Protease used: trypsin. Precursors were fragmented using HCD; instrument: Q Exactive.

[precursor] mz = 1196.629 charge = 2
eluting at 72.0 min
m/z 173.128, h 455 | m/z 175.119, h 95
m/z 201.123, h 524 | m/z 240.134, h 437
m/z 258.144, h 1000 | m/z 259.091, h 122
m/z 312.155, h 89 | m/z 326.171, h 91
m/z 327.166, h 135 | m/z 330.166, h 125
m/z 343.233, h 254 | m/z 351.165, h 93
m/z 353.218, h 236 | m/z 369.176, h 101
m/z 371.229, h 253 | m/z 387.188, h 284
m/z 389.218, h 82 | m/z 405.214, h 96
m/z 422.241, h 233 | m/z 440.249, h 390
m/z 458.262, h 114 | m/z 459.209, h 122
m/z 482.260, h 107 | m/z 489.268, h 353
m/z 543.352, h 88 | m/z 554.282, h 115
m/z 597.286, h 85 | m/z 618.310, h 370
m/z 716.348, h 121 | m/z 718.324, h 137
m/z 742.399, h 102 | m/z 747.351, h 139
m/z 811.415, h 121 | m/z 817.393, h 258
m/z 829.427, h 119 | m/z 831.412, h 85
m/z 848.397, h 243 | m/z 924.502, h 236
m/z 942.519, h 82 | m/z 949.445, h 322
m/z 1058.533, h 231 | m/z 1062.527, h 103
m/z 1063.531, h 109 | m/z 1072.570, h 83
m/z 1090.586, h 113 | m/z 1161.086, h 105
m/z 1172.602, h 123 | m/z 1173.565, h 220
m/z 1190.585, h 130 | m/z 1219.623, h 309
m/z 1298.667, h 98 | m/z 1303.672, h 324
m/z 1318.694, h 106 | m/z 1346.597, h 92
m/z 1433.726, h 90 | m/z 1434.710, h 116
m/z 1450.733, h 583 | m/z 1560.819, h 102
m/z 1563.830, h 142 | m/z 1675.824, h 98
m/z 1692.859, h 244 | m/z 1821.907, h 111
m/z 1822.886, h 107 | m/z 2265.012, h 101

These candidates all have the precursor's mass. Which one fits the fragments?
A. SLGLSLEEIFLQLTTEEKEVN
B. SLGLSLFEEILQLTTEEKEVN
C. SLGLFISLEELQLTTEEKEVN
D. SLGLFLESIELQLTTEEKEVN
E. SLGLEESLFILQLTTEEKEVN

It's A: SLGLSLEEIFLQLTTEEKEVN.

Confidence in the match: confident, 99%
Fragment ions: 489.268 is y4; 618.310 is y5; 747.351 is y6; 848.397 is y7; 949.445 is y8; 1062.527 is y9; 1190.585 is y10; 1303.672 is y11; 1450.733 is y12; 1563.830 is y13; 1692.859 is y14; 1821.907 is y15; 201.123 is b2; 258.144 is b3; 371.229 is b4; 458.262 is b5; 829.427 is b8; 942.519 is b9; 1173.565 is y10-NH3; 1433.726 is y12-NH3; 1675.824 is y14-NH3; 240.134 is b3-H2O; 353.218 is b4-H2O; 440.249 is b5-H2O; 811.415 is b8-H2O; 924.502 is b9-H2O; 173.128 is a2; 343.233 is a4; 259.091 is internal EE; 312.155 is internal SLE-H2O; 330.166 is internal SLE; 369.176 is internal EEK-H2O; 387.188 is internal EEK; 389.218 is internal FLQ; 459.209 is internal SLEE; 1063.531 is y9 iso1